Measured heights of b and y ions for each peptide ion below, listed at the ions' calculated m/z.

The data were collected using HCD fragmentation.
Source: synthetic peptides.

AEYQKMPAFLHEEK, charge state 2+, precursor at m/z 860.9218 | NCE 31
147.113, 4 y(1); 201.087, 24 b(2); 276.155, 8 y(2);
364.150, 12 b(3); 405.198, 9 y(3); 492.209, 19 b(4);
542.257, 19 y(4); 620.304, 12 b(5); 655.341, 12 y(5);
723.348, 8 b(12)(2+); 751.344, 29 b(6); 760.882, 10 y(12)(2+);
787.869, 11 b(13)(2+); 802.409, 10 y(6); 873.446, 8 y(7);
970.499, 100 y(8); 1101.540, 34 y(9); 1229.635, 19 y(10);
1316.646, 8 b(11)

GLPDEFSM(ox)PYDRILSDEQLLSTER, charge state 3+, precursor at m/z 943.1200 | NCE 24
171.113, 11 b(2); 492.241, 33 y(4); 605.325, 33 y(5);
659.304, 11 b(6); 718.409, 22 y(6); 780.423, 22 y(13)(2+);
846.468, 11 y(7); 893.371, 11 b(8); 967.995, 100 y(16)(2+);
975.511, 22 y(8); 1041.512, 22 y(17)(2+); 1085.028, 56 y(18)(2+);
1090.537, 11 y(9); 1158.562, 33 y(19)(2+); 1177.570, 44 y(10);
1223.084, 22 y(20)(2+); 1280.597, 22 y(21)(2+); 1329.124, 44 y(22)(2+)

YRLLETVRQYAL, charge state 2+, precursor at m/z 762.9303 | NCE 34
132.102, 12 y(1); 203.139, 25 y(2); 320.172, 62 b(2);
516.303, 75 b(8)(2+); 546.340, 12 b(4); 580.333, 25 b(9)(2+);
650.362, 12 y(5); 661.864, 25 b(10)(2+); 675.382, 62 b(5);
681.399, 12 y(11)(2+); 697.383, 38 b(11)(2+); 749.430, 12 y(6);
776.430, 25 b(6); 850.478, 62 y(7); 875.499, 38 b(7);
979.521, 62 y(8); 1092.605, 62 y(9); 1205.689, 100 y(10)